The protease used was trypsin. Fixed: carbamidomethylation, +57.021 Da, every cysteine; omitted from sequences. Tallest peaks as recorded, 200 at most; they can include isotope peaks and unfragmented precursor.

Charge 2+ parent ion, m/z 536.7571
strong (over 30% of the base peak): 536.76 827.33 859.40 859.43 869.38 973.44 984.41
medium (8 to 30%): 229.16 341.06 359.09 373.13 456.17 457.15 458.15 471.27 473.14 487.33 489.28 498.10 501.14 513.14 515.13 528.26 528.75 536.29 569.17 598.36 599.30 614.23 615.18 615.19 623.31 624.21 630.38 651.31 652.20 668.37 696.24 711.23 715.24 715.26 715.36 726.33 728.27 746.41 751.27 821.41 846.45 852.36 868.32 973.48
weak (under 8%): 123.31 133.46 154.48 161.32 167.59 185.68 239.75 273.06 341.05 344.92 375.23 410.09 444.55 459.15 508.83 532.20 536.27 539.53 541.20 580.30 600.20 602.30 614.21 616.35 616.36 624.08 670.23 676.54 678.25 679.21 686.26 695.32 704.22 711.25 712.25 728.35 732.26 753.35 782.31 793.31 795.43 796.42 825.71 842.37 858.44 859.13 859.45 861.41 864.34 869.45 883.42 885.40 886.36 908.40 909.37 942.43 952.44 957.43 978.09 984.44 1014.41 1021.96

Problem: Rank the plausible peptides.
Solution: VNY[Phospho]EQIVK
Estimated probability: 0.98

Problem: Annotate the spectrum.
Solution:
mz,ion
487.33,y4
616.36,y5
859.40,y6
973.44,y7
457.15,b3
827.33,b6
229.16,y2-NH3
598.36,y5-H2O
842.37,y6-NH3
569.17,b4-NH3
696.24,b5-H2O
908.40,b7-H2O
909.37,b7-NH3
536.76,parent 2+
501.14,int(Y[Phospho]EQ)
614.23,int(Y[Phospho]EQI)
458.15,b3 13C